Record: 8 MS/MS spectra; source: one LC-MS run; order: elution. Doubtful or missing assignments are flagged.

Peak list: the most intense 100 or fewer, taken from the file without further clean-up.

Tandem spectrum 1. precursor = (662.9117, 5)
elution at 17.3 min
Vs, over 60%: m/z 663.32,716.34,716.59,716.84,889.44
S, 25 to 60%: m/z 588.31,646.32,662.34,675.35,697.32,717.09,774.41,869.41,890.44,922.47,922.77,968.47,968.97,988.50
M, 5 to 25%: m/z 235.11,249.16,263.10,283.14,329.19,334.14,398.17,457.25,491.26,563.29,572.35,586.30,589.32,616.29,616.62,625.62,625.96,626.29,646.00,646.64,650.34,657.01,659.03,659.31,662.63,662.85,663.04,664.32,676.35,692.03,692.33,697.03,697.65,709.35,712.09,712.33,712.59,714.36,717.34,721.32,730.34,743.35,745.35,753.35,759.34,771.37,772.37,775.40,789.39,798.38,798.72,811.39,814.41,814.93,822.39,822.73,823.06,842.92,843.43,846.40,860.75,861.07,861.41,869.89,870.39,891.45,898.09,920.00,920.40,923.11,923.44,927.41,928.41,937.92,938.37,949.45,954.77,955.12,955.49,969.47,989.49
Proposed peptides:
#1 GEFDPGQDTYQHPPK[+14.0157]DSSGQHVDVSPTSQR, outside chance, 25%
#2 GEFDPGQDTYQHPPKD[+14.0157]SSGQHVDVSPTSQR, outside chance, 5%
The fragments leave the site open.
What each peak is (top candidate): 283.14 is PGQ internal, 334.14 is b3, 398.17 is DPGQ internal, 491.26 is y4, 563.29 is y10 2+, 588.31 is y5, 589.32 is y5 isotope, 646.00 is y18 3+, 659.31 is precursor-H2O 5+, 675.35 is y6, 676.35 is y6 isotope, 774.41 is y7, 822.39 is y22 3+, 860.75 is y23 3+, 889.44 is y8, 890.44 is y8 isotope, 891.45 is y8 2nd isotope, 954.77 is y26 3+, 968.47 is y18 2+, 968.97 is y18 2+ isotope, 988.50 is y9

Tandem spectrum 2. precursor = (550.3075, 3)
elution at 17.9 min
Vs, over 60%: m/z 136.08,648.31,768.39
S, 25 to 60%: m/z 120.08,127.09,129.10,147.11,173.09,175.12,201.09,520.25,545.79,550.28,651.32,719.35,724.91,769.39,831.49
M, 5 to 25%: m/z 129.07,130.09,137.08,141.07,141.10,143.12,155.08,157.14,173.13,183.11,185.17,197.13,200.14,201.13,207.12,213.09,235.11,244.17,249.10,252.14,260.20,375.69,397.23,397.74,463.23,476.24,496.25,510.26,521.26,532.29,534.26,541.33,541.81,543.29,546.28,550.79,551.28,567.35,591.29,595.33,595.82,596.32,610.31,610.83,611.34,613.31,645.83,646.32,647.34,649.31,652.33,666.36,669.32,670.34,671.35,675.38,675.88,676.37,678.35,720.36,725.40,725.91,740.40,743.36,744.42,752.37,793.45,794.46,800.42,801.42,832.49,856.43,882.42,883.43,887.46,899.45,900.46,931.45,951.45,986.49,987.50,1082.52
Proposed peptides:
#1 AEVEGK[+14.0157]DLPEHAVLK, uncertain, 55%
#2 AEVE[+14.0157]GKDLPEHAVLK, outside chance, 20%
#3 AEVEGKD[+14.0157]LPEHAVLK, outside chance, 15%
The fragments leave the site open.
What each peak is (top candidate): 129.10 is y1-H2O, 130.09 is y1-NH3, 147.11 is y1, 173.09 is a2, 201.09 is b2, 260.20 is y2, 397.23 is y7 2+, 397.74 is y7 2+ isotope, 567.35 is y5, 610.31 is b11 2+, 645.83 is b12 2+, 666.36 is y12-H2O 2+, 675.38 is y12 2+, 675.88 is y12 2+ isotope, 724.91 is y13 2+, 743.36 is b7, 793.45 is y7, 794.46 is y7 isotope, 856.43 is b8, 1082.52 is b10

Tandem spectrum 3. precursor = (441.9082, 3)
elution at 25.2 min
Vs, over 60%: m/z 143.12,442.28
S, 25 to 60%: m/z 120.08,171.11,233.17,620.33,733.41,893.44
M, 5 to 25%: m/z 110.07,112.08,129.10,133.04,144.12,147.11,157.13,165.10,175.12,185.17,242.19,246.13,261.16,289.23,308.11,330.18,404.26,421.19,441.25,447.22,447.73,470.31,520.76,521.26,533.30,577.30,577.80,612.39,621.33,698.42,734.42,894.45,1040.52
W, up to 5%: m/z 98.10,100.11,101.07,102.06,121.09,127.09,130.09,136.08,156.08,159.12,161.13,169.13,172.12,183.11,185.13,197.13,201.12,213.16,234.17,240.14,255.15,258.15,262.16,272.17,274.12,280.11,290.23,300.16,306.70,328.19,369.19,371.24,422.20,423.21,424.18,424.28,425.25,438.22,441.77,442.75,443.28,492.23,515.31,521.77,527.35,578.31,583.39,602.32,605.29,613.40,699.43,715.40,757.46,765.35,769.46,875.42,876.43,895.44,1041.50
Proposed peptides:
#1 AVLFC[+57.0215]LSEDK[+14.0157]K, probable, 90%
What each peak is: 102.06 is E immonium, 120.08 is F immonium, 121.09 is F immonium isotope, 129.10 is y1-H2O, 130.09 is y1-NH3, 133.04 is C(cam) immonium, 143.12 is a2, 144.12 is a2 isotope, 147.11 is y1, 171.11 is b2, 172.12 is b2 isotope, 183.11 is LS-H2O internal, 185.17 is VL-CO internal, 201.12 is LS internal, 213.16 is VL internal, 233.17 is LF-CO internal, 234.17 is LF-CO internal isotope, 246.13 is C[+57.0215]L-CO internal, 258.15 is y4-H2O 2+, 261.16 is LF internal, 274.12 is C[+57.0215]L internal, 280.11 is FC[+57.0215]-CO internal, 289.23 is y2, 290.23 is y2 isotope, 308.11 is FC[+57.0215] internal, 404.26 is y3, 421.19 is LFC[+57.0215] internal, 438.22 is y7-H2O 2+, 447.22 is y7 2+, 447.73 is y7 2+ isotope, 520.76 is y8 2+, 521.26 is y8 2+ isotope, 521.77 is y8 2+ 2nd isotope, 533.30 is y4, 577.30 is y9 2+, 577.80 is y9 2+ isotope, 578.31 is y9 2+ 2nd isotope, 602.32 is y5-H2O, 620.33 is y5, 621.33 is y5 isotope, 715.40 is y6-H2O, 733.41 is y6, 734.42 is y6 isotope, 893.44 is y7, 894.45 is y7 isotope, 1040.52 is y8

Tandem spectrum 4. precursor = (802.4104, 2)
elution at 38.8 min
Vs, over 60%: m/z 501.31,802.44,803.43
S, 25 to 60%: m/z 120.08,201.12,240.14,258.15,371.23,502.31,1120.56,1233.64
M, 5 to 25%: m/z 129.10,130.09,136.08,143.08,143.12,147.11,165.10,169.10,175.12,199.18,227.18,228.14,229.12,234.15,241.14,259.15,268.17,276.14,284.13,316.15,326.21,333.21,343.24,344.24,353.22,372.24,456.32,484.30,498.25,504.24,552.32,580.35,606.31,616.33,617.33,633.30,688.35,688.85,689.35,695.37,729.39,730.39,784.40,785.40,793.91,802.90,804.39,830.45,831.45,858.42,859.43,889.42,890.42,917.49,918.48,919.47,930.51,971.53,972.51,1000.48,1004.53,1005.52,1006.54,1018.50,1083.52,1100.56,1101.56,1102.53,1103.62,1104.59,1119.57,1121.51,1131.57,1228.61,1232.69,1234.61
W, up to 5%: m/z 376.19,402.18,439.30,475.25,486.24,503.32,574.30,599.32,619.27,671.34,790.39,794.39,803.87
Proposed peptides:
#1 DIFQEIYDK[+14.0157]QYK, probable, 85%
What each peak is: 120.08 is F immonium, 129.10 is y1-H2O, 130.09 is y1-NH3, 136.08 is Y immonium, 147.11 is y1, 201.12 is a2, 229.12 is b2, 376.19 is b3, 486.24 is b4-H2O, 504.24 is b4, 580.35 is y4, 606.31 is y9-NH3 2+, 633.30 is b5, 688.35 is y10 2+, 695.37 is y5, 858.42 is y6, 859.43 is y6 isotope, 971.53 is y7, 1083.52 is y8-NH3, 1100.56 is y8, 1101.56 is y8 isotope, 1228.61 is y9

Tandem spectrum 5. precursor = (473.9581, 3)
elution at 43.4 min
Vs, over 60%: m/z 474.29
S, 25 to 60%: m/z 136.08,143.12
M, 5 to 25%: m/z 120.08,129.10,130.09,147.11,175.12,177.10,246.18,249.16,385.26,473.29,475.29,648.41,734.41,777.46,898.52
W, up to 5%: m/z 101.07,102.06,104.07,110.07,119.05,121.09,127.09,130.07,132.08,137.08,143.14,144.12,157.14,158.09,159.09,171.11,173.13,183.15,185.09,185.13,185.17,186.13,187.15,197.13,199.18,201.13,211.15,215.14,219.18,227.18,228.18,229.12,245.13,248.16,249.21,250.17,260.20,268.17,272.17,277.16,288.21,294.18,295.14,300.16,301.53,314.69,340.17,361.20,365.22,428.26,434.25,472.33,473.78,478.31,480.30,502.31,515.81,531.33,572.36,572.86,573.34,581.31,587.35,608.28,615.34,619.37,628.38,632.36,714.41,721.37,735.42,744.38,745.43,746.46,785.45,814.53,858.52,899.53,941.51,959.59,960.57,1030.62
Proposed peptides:
#1 YILATLLKE[+14.0157]DVK, outside chance, 35%
#2 YILATLLK[+14.0157]EDVK, outside chance, 30%
#3 YILATLLKED[+14.0157]VK, outside chance, 25%
The fragments leave the site open.
What each peak is (top candidate): 129.10 is y1-H2O, 130.09 is y1-NH3, 136.08 is Y immonium, 137.08 is Y immonium isotope, 147.11 is y1, 246.18 is y2, 249.16 is a2, 250.17 is a2 isotope, 277.16 is b2, 480.30 is y8 2+, 515.81 is y9 2+, 572.36 is y10 2+, 572.86 is y10 2+ isotope, 615.34 is y5-NH3, 628.38 is b11-H2O 2+, 632.36 is y5, 858.52 is y7, 959.59 is y8, 1030.62 is y9

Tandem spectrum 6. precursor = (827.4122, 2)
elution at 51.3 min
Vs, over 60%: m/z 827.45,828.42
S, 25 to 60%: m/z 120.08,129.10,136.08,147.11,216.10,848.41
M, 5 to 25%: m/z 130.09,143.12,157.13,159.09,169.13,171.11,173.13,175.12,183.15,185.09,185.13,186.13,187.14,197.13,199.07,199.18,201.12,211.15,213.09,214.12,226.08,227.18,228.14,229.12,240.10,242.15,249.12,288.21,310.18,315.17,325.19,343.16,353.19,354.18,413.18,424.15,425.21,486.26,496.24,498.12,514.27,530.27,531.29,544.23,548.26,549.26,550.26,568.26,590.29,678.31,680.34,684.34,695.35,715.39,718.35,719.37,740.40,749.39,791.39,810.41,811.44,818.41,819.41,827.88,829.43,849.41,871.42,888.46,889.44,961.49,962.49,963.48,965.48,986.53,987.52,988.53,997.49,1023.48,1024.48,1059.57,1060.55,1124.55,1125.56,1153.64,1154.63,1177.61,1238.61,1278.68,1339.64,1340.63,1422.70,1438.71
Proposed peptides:
#1 SQVTNYLGIEWM[+57.0215]R, favoured, 75%
What each peak is: 136.08 is Y immonium, 159.09 is W immonium, 175.12 is y1, 199.07 is b2-NH3, 216.10 is b2, 315.17 is b3, 549.26 is y3, 678.31 is y4, 791.39 is y5, 818.41 is precursor-H2O 2+, 848.41 is y6, 849.41 is y6 isotope, 961.49 is y7, 1124.55 is y8, 1125.56 is y8 isotope, 1238.61 is y9, 1339.64 is y10, 1340.63 is y10 isotope, 1438.71 is y11

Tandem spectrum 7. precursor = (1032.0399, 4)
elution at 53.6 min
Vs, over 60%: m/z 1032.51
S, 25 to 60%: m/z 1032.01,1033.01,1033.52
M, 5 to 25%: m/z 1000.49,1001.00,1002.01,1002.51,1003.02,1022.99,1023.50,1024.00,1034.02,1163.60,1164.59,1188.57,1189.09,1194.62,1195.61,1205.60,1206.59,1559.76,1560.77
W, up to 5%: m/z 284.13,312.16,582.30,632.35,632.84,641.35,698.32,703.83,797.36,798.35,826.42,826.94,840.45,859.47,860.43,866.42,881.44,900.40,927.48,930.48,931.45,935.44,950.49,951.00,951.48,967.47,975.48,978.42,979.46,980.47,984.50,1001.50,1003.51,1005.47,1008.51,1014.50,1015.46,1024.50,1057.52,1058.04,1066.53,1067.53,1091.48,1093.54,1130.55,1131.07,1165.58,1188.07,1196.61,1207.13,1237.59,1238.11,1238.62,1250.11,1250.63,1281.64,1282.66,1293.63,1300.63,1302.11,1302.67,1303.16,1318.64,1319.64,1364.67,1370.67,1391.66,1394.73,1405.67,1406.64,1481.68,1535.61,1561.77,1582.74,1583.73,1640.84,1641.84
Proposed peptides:
#1 PVDLSK[+14.0157]WSGPLSLQEVDEQPQHPLHVTYAGAAVDELGK, outside chance, 35%
What each peak is: 312.16 is b3, 632.35 is b12-H2O 2+, 632.84 is b12-NH3 2+, 641.35 is b12 2+, 826.42 is b15 2+, 840.45 is b7, 859.47 is y9, 927.48 is b8, 930.48 is y10, 967.47 is b9-NH3, 984.50 is b9, 1002.01 is y19 2+, 1002.51 is y19 2+ isotope, 1003.02 is y19 2+ 2nd isotope, 1003.51 is y19 2+ 3rd isotope, 1032.01 is precursor 4+, 1057.52 is y20-NH3 2+, 1093.54 is y11, 1130.55 is y21 2+, 1165.58 is b21-H2O 2+, 1188.07 is y22 2+, 1188.57 is y22 2+ isotope, 1194.62 is y12, 1195.61 is y12 isotope, 1196.61 is y12 2nd isotope, 1237.59 is y23 2+, 1293.63 is y24-NH3 2+, 1302.11 is y24 2+, 1394.73 is b13, 1640.84 is y16, 1641.84 is y16 isotope

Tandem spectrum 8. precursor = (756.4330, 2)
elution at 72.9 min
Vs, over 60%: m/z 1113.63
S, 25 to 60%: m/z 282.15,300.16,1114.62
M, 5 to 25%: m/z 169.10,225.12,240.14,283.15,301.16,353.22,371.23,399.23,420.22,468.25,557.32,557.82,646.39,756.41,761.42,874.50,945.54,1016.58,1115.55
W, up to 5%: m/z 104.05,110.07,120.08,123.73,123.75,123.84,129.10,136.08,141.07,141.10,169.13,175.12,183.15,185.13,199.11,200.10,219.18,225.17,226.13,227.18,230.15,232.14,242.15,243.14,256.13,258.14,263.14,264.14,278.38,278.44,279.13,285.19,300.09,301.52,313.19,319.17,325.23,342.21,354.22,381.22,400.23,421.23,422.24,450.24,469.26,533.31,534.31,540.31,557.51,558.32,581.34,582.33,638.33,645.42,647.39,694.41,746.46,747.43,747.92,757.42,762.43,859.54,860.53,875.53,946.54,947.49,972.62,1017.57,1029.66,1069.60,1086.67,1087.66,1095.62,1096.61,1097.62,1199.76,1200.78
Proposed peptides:
#1 [+27.9949]-LTGVPAALDLITSGR, probable, 90%
What each peak is: 141.10 is PA-CO internal, 169.10 is PA internal, 175.12 is y1, 185.13 is AL internal, 225.12 is b2-H2O, 226.13 is b2-H2O isotope, 232.14 is y2, 240.14 is PAA internal, 243.14 is b2, 258.14 is TGV internal, 282.15 is b3-H2O, 283.15 is b3-H2O isotope, 300.16 is b3, 301.16 is b3 isotope, 319.17 is y3, 353.22 is PAAL internal, 354.22 is PAAL internal isotope, 371.23 is a4, 399.23 is b4, 400.23 is b4 isotope, 420.22 is y4, 421.23 is y4 isotope, 468.25 is PAALD internal, 533.31 is y5, 534.31 is y5 isotope, 557.32 is y11 2+, 557.82 is y11 2+ isotope, 558.32 is y11 2+ 2nd isotope, 581.34 is PAALDL internal, 646.39 is y6, 747.92 is precursor-NH3 2+, 761.42 is y7, 874.50 is y8, 945.54 is y9, 1016.58 is y10, 1095.62 is y11-H2O, 1096.61 is y11-NH3, 1097.62 is y11-NH3 isotope, 1113.63 is y11

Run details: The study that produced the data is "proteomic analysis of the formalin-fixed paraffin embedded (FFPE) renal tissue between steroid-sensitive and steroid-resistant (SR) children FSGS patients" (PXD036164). Biological source: Homo sapiens. Sample details: material: kidney biopsy, formalin-fixed paraffin-embedded; clinical group: focal segmental glomerulosclerosis (children). Proteolytic enzyme: trypsin. Note that the data were acquired on Q Exactive HF with HCD fragmentation.